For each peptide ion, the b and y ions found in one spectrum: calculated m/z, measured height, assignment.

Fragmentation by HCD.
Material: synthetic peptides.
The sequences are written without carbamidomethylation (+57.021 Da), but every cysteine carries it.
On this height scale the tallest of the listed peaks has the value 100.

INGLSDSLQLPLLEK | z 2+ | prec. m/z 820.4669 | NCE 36
599.376 [100] = y(5)
285.156 [61] = b(3)
228.134 [23] = b(2)
712.460 [21] = y(6)
389.239 [19] = y(3)
1242.694 [15] = y(11)
276.155 [12] = y(2)
840.519 [9] = y(7)
147.113 [8] = y(1)
1040.635 [8] = y(9)
502.324 [6] = y(4)
953.603 [6] = y(8)
1155.662 [6] = y(10)
1412.800 [2] = y(13)
1138.610 [2] = b(11)
928.473 [1] = b(9)
398.240 [1] = b(4)
687.331 [1] = b(7)
800.415 [1] = b(8)
1355.778 [1] = y(12)

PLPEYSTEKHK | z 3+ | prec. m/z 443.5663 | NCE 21
559.777 [100] = y(9)++
211.144 [16] = b(2)
616.320 [6] = y(10)++
892.452 [3] = y(7)
284.172 [2] = y(2)
446.730 [2] = y(7)++
642.357 [1] = y(5)
147.113 [1] = y(1)
729.389 [1] = y(6)
437.239 [1] = b(4)
511.251 [1] = y(8)++
600.303 [1] = b(5)
412.267 [1] = y(3)
541.309 [1] = y(4)
1021.495 [1] = y(8)
365.198 [1] = y(6)++
591.793 [1] = b(10)++
321.682 [1] = y(5)++
687.335 [1] = b(6)
917.425 [1] = b(8)
206.637 [1] = y(3)++

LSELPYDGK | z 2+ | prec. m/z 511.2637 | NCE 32
579.277 [100] = y(5)
908.436 [34] = y(8)
692.361 [27] = y(6)
330.166 [19] = b(3)
201.123 [18] = b(2)
319.161 [18] = y(3)
821.404 [17] = y(7)
204.134 [13] = y(2)
482.225 [8] = y(4)
290.142 [7] = y(5)++
147.113 [3] = y(1)
443.250 [2] = b(4)
346.684 [1] = y(6)++

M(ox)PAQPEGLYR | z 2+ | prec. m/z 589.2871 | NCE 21
734.383 [100] = y(6)
444.191 [51] = b(4)
862.442 [37] = y(7)
245.095 [27] = b(2)
933.479 [22] = y(8)
316.133 [20] = b(3)
515.769 [9] = y(9)++
508.288 [7] = y(4)
1030.532 [6] = y(9)
367.695 [4] = y(6)++
338.182 [4] = y(2)
175.119 [4] = y(1)
467.243 [4] = y(8)++
670.286 [2] = b(6)
840.392 [1] = b(8)